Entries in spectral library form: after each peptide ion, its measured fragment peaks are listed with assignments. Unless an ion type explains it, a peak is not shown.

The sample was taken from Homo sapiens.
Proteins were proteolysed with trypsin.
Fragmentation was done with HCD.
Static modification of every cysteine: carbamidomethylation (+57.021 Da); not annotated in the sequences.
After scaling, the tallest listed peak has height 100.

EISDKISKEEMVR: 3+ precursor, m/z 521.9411
102.0554 34 a1
158.0921 12 y1-17
175.1189 78 y1
215.1389 100 a2
225.1237 11 b2-18
257.1604 8 y2-17
274.1873 18 y2
313.1506 23 SDK-18 internal
331.1605 15 SDK internal
405.2279 34 y3
439.7234 9 y7^2
444.2455 26 ISDK internal
516.2635 12 p-17^3
534.2707 51 y4
560.3155 21 y9^2
645.3018 13 y5-18
661.3415 40 y11^2
663.3118 66 y5
668.3651 9 b6-18
791.4061 22 y6
860.4229 10 y7-18
878.4391 96 y7
991.5231 36 y8
Est. probability: 99%

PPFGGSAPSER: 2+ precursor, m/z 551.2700
120.0813 7 immonium F
158.0927 8 y1-17
175.1193 34 y1
195.1140 5 b2
217.1338 51 PF-28 internal
245.1281 11 PF internal
471.2212 7 y4-17
488.2496 8 y4
502.7467 65 y10^2
542.2612 8 p-18^2
646.3143 10 y6
703.3359 11 y7
760.3589 100 y8
907.4254 69 y9
1004.4819 40 y10
Est. probability: 99%

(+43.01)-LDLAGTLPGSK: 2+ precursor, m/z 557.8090
147.1127 9 y1
157.0971 25 b1
187.1437 12 TL-28 internal
197.1282 9 TL-18 internal
201.1230 30 DL-28 internal
215.1390 38 TL internal
229.1182 24 DL internal
230.1136 5 AGT internal
234.1447 4 y2
272.1236 50 b2
357.2137 21 a3
370.2063 5 y4-18
385.2095 30 b3
388.2184 100 y4
456.2456 11 b4
501.3034 12 y5
602.3547 10 y6
641.3586 5 y7-18
659.3732 71 y7
712.3963 8 y8-18
730.4089 66 y8
843.4973 17 y9
940.5083 11 y10-18
958.5204 13 y10
Est. probability: 99%